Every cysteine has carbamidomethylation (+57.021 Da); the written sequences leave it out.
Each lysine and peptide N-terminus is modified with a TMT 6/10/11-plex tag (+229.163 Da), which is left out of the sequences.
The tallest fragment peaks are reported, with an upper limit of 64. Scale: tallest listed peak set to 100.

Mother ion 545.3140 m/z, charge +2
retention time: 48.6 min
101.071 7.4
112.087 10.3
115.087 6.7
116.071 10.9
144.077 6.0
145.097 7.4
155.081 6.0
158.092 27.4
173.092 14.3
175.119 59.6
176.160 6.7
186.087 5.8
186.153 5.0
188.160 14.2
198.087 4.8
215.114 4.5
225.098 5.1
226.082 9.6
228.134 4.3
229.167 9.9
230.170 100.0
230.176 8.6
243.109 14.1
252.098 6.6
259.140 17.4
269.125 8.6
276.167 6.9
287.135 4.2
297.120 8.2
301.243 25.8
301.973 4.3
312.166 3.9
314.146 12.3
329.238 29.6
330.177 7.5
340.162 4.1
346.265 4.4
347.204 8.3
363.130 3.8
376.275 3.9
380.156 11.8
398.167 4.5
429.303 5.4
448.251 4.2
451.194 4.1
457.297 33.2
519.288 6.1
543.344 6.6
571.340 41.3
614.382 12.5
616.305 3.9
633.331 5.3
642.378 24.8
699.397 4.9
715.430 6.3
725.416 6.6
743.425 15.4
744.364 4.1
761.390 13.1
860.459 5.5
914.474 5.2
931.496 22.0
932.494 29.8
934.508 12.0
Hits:
1. VQNATATR, confident, 99%
Modifications: only the fixed ones | Elemental formula: C42[13C]4H81N14[15N]O15 | Theoretical neutral mass: 1088.6141 Da | Cleavages seen: 7 of 7 | Precursor neutral mass: 1088.613 Da
Labelled peaks: 101.071 (imm(Q)) | 112.087 (imm(R-NH3)) | 145.097 (internal AT-CO) | 155.081 (internal AT-H2O) | 158.092 (y(1)-NH3) | 173.092 (internal AT) | 175.119 (y(1)) | 186.087 (internal NA) | 215.114 (internal QN-CO) | 230.170 (intact tag) | 243.109 (internal QN) | 259.140 (y(2)-NH3) | 269.125 (internal NAT-H2O) | 276.167 (y(2)) | 287.135 (internal NAT) | 301.243 (a(1)) | 314.146 (internal QNA) | 329.238 (b(1)) | 330.177 (y(3)-NH3) | 347.204 (y(3)) | 429.303 (a(2)) | 448.251 (y(4)) | 457.297 (b(2)) | 519.288 (y(5)) | 543.344 (a(3)) | 571.340 (b(3)) | 614.382 (a(4)) | 616.305 (y(6)-NH3) | 633.331 (y(6)) | 642.378 (b(4)) | 715.430 (a(5)) | 725.416 (b(5)-H2O) | 743.425 (b(5)) | 744.364 (y(7)-NH3) | 761.390 (y(7))

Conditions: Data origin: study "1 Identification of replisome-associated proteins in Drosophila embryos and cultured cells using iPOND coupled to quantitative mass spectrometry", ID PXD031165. Sample species: Drosophila melanogaster. Recorded for this sample: material: whole embryos; time: 3-5 h after egg laying (post-MZT); extract: iPOND streptavidin pull-down of EdU-labelled nascent chromatin; multiplexed conditions: EdU pulse and thymidine chase replicates. The enzyme used for digestion was trypsin. The fragments were produced by HCD.